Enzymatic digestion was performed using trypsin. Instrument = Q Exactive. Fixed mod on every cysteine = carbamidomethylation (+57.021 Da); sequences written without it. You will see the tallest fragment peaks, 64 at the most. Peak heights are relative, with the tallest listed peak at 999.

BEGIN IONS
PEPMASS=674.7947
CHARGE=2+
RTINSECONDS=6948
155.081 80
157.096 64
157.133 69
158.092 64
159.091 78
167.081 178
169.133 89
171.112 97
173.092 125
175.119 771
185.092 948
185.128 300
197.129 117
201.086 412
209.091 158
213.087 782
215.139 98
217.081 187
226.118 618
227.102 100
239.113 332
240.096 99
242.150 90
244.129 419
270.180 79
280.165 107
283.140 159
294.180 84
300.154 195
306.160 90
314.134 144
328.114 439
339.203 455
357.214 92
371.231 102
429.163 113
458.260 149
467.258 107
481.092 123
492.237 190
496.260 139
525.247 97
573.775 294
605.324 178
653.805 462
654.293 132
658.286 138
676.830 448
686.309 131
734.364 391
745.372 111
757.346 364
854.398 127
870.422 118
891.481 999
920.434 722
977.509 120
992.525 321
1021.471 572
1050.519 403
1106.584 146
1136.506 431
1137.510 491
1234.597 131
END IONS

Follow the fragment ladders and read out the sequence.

Precursor (2+) at m/z 674.7947: neutral mass 1347.575 Da.

y ladder, read from the C-terminal end, beginning with water plus a proton (19.018):
y1 175.119: +156.101 = R
y2 306.160: +131.041 = M
y3 492.237: +186.077 = W
y4 605.324: +113.087 = L/I
y5 734.364: +129.040 = E
y ion 920.434: +186.070 = a gap that fits W, or A + D, or E + G (order open)
y ion 1021.471: +101.037 = T
y ion 1136.506: +115.035 = D
Last y ion to whole peptide (MH+): 212.08 = a gap that fits D + P (order open)

b ions: N-terminus first, starting mass one proton (1.007):
b2 213.087: +212.080 = a gap that fits D + P (order open)
b3 328.114: +115.027 = D
b4 429.163: +101.049 = T

What the steps support is {212.080}DT{186.070}ELWMR; they leave the rest open. Leu and Ile weigh the same, so both are written L.

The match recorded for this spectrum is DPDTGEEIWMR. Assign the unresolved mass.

212.080: DP, 212.080 by calculation
186.070: GE, 186.064 by calculation
Whole peptide: calculated 1347.577 Da, measured 1347.575.

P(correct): 0.99
Matched peaks:
- y(1)-NH3, 158.092
- Imm-W, 159.091
- y(1), 175.119
- a(2), 185.092
- b(2), 213.087
- y(2), 306.160
- internal PDT, 314.134
- b(3), 328.114
- b(4), 429.163
- y(3), 492.237
- y(4), 605.324
- y(5), 734.364
- y(7), 920.434
- y(8), 1021.471
- y(9), 1136.506
- y(9) M+1, 1137.510